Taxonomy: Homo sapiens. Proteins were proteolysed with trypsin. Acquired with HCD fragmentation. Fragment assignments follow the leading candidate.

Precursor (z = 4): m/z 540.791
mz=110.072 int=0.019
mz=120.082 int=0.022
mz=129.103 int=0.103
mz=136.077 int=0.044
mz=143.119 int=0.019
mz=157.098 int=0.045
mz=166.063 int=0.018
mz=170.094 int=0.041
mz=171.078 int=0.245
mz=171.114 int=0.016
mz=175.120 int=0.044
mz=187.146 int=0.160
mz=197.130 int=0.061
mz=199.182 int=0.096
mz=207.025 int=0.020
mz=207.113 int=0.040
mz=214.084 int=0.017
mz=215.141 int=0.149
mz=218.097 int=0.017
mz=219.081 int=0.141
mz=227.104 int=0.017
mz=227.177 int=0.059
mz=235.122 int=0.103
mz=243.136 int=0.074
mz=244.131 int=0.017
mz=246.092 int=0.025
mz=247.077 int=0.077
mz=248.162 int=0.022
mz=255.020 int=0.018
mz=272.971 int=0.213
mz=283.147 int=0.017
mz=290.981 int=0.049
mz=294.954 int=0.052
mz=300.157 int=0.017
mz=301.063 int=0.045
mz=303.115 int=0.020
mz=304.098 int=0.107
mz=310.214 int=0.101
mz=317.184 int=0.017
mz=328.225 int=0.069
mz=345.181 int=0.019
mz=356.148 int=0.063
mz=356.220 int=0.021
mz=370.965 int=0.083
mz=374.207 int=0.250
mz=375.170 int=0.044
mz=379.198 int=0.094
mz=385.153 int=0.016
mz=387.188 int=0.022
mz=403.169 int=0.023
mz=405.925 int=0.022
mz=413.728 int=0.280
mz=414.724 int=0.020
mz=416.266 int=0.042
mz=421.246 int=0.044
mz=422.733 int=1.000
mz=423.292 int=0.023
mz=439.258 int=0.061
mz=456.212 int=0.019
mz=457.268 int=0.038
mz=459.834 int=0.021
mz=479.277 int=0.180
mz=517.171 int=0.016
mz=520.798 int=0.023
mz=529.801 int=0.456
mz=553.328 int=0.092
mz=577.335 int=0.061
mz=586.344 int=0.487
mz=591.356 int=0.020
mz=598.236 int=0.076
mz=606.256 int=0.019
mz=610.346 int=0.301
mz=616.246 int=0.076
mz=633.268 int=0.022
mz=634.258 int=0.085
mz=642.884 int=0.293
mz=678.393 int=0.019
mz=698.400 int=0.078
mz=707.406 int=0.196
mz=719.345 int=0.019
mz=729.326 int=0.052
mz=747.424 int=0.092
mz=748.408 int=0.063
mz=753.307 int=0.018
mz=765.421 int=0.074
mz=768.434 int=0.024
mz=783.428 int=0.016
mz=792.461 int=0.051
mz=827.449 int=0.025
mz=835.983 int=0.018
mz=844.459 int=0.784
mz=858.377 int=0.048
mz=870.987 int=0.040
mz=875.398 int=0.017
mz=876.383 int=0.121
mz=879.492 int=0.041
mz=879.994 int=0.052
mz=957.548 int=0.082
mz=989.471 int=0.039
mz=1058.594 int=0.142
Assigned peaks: {"422.733": "y7++", "844.459": "y7", "586.344": "y10++", "529.801": "y9++", "610.346": "y5", "642.884": "y11++", "374.207": "y6++", "707.406": "y12++", "479.277": "y8++", "187.146": "internal IT-CO", "215.141": "internal IT", "1058.594": "y9", "219.081": "a2", "876.383": "b9", "304.098": "b3", "235.122": "internal PH", "129.103": "internal GV-CO", "310.214": "internal LIT-H2O", "199.182": "internal LI-CO", "553.328": "y4", "634.258": "b7", "957.548": "y8", "698.400": "y12-H2O++", "247.077": "b2", "616.246": "b7-H2O", "243.136": "internal LE", "328.225": "internal LIT", "197.130": "internal IT-H2O", "577.335": "y10-H2O++", "227.177": "internal LI", "729.326": "b8-H2O", "879.994": "y16++ isotope", "792.461": "y14++", "858.377": "b9-H2O", "157.098": "internal GV", "175.120": "y1", "375.170": "a4", "416.266": "y3", "879.492": "y16++", "870.987": "y16-NH3++", "989.471": "b10", "457.268": "internal ELIT", "403.169": "b4", "520.798": "y9-H2O++", "387.188": "internal SGLE", "356.220": "internal LEL", "110.072": "Imm-H", "345.181": "internal SSGL", "143.119": "internal GL-CO", "606.256": "a7", "835.983": "y15++", "244.131": "internal GVS", "300.157": "internal GLE", "171.114": "internal GL", "385.153": "b4-H2O"}
Matches:
#1 N[Deamidated]MGVSSGLELITLPHGHQLR (0.99)
Modified residues: deamidation on N1
Molecular formula: C93H154N28O29S
Theoretical neutral mass: 2159.1157 Da
Protein match: Breast cancer anti-estrogen resistance protein 3 (BCAR3, O75815)